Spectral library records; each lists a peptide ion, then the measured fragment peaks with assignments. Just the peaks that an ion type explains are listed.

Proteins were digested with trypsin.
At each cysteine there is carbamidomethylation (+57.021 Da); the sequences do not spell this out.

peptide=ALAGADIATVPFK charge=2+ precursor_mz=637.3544
242.149	49	int LAG
256.160	37	b3
294.175	89	y2
313.182	88	b4
356.224	102	a5
357.172	40	int GADI
373.221	30	y3-H2O
384.217	33	b5
391.227	999	y3
471.252	45	a6
481.240	95	b6-H2O
490.297	179	y4
499.246	194	b6
536.289	29	y11-H2O(2+)
536.793	35	y11-NH3(2+)
545.295	86	y11(2+)
591.343	265	y5
612.328	69	b7
628.349	44	precursor-H2O(2+)
662.381	694	y6
766.403	78	b9-H2O
775.467	220	y7
784.418	37	b9
865.477	45	b10-H2O
890.495	396	y8
961.536	135	y9
1018.554	242	y10
1089.591	458	y11
1202.667	122	y12
Estimated confidence: very high, 99%